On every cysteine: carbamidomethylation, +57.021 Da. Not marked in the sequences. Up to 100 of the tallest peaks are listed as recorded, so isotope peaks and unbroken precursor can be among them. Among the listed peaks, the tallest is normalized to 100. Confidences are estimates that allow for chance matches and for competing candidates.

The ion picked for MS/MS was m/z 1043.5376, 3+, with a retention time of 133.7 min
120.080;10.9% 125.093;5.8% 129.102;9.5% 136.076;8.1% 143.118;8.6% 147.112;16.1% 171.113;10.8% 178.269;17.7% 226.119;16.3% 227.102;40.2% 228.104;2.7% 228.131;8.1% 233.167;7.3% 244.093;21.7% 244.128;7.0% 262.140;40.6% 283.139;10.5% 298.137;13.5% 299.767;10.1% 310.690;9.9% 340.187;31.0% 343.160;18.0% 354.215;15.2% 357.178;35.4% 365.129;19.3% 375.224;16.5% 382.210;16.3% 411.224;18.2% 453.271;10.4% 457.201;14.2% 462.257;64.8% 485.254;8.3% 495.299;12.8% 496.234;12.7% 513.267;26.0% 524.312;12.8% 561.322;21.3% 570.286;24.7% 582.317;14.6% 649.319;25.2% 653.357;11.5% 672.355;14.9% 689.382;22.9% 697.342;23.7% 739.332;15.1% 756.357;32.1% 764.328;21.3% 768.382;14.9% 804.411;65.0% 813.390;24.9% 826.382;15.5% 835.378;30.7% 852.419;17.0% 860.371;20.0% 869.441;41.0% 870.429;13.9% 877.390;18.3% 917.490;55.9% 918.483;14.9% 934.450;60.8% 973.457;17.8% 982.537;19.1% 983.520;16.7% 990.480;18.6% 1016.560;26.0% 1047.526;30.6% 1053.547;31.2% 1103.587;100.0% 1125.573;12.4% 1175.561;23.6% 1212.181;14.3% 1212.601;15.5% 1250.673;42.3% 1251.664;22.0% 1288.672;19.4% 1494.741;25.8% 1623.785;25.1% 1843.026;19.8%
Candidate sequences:
* CGFIDGNILIPQGVINELQIVADSNDSVK - 0.90
Modified residues: only the fixed ones
Molecular formula: C136H222N36O46S
Calculated monoisotopic mass: 3127.5860 Da
Mass error: +1.6 ppm
Intensity explained: 19%
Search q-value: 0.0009
Precursor neutral mass: 3127.591 Da
Residues the ladder does not order: C1-F3, I4-I8, I10-E17, L18-Q19, S24-V28
Peak identities: imm. F = 120.080; y1-H2O = 129.102; y1 = 147.112; b3 = 365.129; y6 = 649.319; y7 = 764.328; y8 = 835.378; b8-NH3 = 860.371; b8 = 877.390; y9 = 934.450; b9-NH3 = 973.457; b9 = 990.480; y10 = 1047.526; y12 = 1288.672

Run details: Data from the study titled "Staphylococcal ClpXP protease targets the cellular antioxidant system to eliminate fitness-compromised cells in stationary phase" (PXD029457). Sample from Staphylococcus aureus. 100 µg protein reduced (DTT), alkylated (iodoacetamide), trypsin digested, C18 cleaned; 500 ng on 50 cm PepMap C18 nanoLC, 155 min gradient; Orbitrap Fusion Lumos DDA, HCD, MS1 120k, MS2 30k. The protein sample was treated with trypsin for digestion. The peptides were measured on Orbitrap Fusion Lumos.